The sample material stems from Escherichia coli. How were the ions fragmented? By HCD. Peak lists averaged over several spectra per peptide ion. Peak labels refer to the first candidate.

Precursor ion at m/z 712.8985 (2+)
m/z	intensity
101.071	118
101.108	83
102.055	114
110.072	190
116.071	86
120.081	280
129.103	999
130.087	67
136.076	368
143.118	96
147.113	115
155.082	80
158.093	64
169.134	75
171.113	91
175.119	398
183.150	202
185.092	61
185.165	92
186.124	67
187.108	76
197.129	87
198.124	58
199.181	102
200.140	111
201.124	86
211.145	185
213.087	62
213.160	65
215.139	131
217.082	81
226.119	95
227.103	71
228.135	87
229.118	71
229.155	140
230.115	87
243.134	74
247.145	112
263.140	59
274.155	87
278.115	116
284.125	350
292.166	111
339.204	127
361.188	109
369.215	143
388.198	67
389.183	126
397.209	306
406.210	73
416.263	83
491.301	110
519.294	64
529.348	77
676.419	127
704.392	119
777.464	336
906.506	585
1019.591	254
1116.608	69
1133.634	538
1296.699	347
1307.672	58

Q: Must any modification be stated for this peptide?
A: Nope.

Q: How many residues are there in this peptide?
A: 12 amino acid residues.

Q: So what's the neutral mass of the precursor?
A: Using (m/z − 1.00728) × 2, the mass is 1423.782 Da.

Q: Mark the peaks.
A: y1 +R 175.119, y4 +AAV 416.263, y5 +L 529.348, y6 +F 676.419, y7 +T 777.464, y8 +E 906.506, y9 +I 1019.591, y10 +N 1133.634, y11 +Y 1296.699, b2 +KY 292.166, b3 +N 406.210, b4 +I 519.294, y1-NH3 158.093, y10-NH3 1116.608, b2-H2O 274.155, b3-H2O 388.198, b3-NH3 389.183, a1 101.108, a4 491.301, parent-NH3²⁺ 704.392, internal AV-CO 143.118, internal AV 171.113, internal NI-CO 200.140, internal IE-CO 215.139, internal NI 228.135, internal IE 243.134, internal YN 278.115, Imm-E 102.055, Imm-F 120.081, Imm-Y 136.076

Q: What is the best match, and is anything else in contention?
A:
  KYNIETFLAAVR (prob. 99%)

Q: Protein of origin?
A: Dual-specificity RNA methyltransferase RlmN (rlmN, P36979), residues 251 to 262.

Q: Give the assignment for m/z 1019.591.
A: The peak at m/z 1019.591 is the ion y9, which here means the last 9 residues (IETFLAAVR), charge 1+.